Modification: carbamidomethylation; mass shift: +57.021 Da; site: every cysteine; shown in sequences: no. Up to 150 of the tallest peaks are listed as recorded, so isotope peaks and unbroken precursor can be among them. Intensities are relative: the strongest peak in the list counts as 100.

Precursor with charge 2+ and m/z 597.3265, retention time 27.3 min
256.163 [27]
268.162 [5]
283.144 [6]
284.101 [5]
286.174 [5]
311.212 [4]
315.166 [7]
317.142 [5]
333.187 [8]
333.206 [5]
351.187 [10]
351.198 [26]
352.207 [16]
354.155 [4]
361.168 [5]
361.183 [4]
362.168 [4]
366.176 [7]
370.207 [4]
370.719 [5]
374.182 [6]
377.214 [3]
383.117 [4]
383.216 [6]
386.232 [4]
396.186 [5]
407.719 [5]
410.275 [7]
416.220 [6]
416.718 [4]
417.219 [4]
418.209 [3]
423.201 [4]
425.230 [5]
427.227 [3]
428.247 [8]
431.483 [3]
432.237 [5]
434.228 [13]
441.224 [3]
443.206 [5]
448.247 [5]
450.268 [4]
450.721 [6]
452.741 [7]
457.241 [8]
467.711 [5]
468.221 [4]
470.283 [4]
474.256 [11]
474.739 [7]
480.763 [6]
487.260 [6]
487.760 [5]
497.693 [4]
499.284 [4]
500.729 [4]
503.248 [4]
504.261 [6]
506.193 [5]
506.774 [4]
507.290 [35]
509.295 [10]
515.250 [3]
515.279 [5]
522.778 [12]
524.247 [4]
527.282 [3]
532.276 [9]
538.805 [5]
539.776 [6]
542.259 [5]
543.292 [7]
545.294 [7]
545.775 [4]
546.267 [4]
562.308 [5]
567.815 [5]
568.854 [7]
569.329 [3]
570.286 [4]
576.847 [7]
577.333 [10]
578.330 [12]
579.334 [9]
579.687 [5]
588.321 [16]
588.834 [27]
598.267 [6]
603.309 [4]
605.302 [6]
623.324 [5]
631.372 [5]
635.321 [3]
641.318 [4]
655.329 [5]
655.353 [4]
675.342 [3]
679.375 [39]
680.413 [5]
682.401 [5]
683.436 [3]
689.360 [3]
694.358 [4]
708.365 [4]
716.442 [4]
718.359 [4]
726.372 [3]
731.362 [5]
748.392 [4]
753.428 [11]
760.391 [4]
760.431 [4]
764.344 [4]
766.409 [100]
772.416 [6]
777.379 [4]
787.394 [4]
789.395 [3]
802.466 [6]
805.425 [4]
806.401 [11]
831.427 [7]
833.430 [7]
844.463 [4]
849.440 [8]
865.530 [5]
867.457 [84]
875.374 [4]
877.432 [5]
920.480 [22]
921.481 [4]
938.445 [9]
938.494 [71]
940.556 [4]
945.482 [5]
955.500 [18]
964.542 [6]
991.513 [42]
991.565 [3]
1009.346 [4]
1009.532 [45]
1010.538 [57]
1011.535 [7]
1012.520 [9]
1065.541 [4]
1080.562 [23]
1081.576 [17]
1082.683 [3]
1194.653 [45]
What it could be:
* LAAATSTAGVFGK - near certain
Mods: none | Theoretical neutral mass: 1192.6452 Da | Mass error: -5.6 ppm | Bond coverage: 10 of 12 | Protein's organism: Caulobacter vibrioides | Precursor neutral mass: 1192.638 Da | Stretches of unproven order: F11-K13
Ions assigned: 256.16: b3 | 315.17: internal-AAAT | 317.14: internal-STAG | 351.20: y3 | 361.17: internal-ATST | 361.18: internal-GVFG | 425.23: y9-18^2 | 428.25: b5 | 434.23: y9^2 | 450.27: y4 | 507.29: y5 | 515.28: b6 | 532.28: y12-17^2 | 578.33: y6 | 579.33: y6 iso1 | 588.32: precursor-18^2 | 679.38: y7 | 726.37: b9-18 | 748.39: y8-18 | 766.41: y8 | 849.44: y9-18 | 867.46: y9 | 920.48: y10-18 | 921.48: y10-18 iso1 | 938.49: y10 | 991.51: y11-18 | 1009.53: y11 | 1080.56: y12

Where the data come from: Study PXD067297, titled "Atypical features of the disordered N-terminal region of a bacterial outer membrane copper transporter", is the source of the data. Sample source (organism): Caulobacter vibrioides NA1000. The digestion used trypsin. Measurements were performed with timsTOF Pro as the instrument.